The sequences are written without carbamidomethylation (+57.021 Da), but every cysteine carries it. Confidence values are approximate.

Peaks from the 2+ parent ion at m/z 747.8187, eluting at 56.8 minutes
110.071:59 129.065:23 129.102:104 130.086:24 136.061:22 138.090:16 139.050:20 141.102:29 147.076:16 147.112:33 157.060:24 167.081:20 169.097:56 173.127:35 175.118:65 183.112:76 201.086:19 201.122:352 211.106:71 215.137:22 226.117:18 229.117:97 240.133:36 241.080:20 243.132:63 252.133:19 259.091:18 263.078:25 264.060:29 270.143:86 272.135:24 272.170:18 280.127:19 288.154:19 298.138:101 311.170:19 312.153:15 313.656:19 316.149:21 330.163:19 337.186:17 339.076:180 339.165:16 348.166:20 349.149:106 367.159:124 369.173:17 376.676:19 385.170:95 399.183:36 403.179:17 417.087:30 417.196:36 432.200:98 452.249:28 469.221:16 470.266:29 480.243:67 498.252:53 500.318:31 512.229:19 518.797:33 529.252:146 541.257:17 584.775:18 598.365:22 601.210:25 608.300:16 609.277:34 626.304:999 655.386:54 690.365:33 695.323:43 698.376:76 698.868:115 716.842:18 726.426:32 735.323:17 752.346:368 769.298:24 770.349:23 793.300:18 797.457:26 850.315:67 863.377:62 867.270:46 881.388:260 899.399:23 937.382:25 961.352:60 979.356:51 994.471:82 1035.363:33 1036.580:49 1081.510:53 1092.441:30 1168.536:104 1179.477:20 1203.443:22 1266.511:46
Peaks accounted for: y1 = 175.12, a2 = 201.12, b2-H2O = 211.11, int(LE-CO) = 215.14, b2 = 229.12, int(LE) = 243.13, a3 = 288.15, b3-H2O = 298.14, int(SLE-H2O) = 312.15, b3 = 316.15, int(SLE) = 330.16, y6-H3PO4²⁺ = 348.17, y7-H3PO4²⁺ = 376.68, b4-H2O = 385.17, b4 = 403.18, int(SSLE) = 417.20, y3 = 432.20, b5-H2O = 498.25, y4-NH3 = 512.23, y4 = 529.25, y10-H3PO4²⁺ = 541.26, y11-H3PO4²⁺ = 584.78, y5-NH3 = 609.28, y5 = 626.30, y6-H3PO4 = 695.32, y7-H3PO4 = 752.35, y6 = 793.30, y7 = 850.32, y8-H3PO4 = 881.39, y8-H2O = 961.35, y8 = 979.36, y9-H3PO4 = 994.47, y10-H3PO4 = 1081.51, y9 = 1092.44, y11-H3PO4 = 1168.54, y10 = 1179.48, y11 = 1266.51
Match: EVSSLEGS[Phospho]PPPCR
Est. probability: 0.99
Mods: phosphorylation on S8
Monoisotopic mass: 1493.6222 Da
Precursor error: +0.5 ppm
Backbone bonds with an ion: 10 of 12
Observed mass: 1493.623 Da
Stretches of unproven order: E1-V2, P11-C12

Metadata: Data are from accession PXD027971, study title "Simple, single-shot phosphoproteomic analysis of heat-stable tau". The study's record names Macaca mulatta and Rattus norvegicus. Sample conditions: material: dorsolateral prefrontal cortex; time: 25.3 years of age; age group: aged; extract: heat-stable fraction, TiO2 phosphopeptide enrichment. Proteins were digested with trypsin. Measured on Q Exactive.